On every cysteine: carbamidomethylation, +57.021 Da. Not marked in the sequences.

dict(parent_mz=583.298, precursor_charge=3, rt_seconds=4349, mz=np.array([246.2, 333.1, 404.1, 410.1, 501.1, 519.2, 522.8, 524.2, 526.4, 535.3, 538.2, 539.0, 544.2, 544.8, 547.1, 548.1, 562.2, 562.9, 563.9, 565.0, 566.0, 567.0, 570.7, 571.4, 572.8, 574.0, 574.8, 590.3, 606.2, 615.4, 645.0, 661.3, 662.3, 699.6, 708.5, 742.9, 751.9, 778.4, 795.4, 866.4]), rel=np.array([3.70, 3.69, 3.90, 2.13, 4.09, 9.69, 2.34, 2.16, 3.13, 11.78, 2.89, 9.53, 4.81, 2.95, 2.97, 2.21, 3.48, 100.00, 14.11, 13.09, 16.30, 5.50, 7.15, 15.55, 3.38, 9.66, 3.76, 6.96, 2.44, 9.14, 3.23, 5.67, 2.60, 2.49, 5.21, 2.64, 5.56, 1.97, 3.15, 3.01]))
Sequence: SATTVQDLLSAAADASAR [99%]
Formula: C71H122N22O29
Calculated mass: 1746.8748 Da
Intensity explained: 24%
Cleavages seen: 9 of 17
Observed mass: 1746.872 Da
What each peak is: y2 = 246.2 | y3 = 333.1 | y4 = 404.1 | y5 = 519.2 | y6 = 590.3 | y7 = 661.3 | y9 2+ = 410.1 | y13 2+ = 645.0 | y16 2+ = 795.4 | b13 2+ = 615.4 | b15 2+ = 708.5 | b16 2+ = 751.9 | b11-H2O 2+ = 535.3 | y7 M+1 = 662.3

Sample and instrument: The digestion used trypsin. For these spectra the fragmentation method was CID. MS2 resolution: low (0.5 m/z tolerance).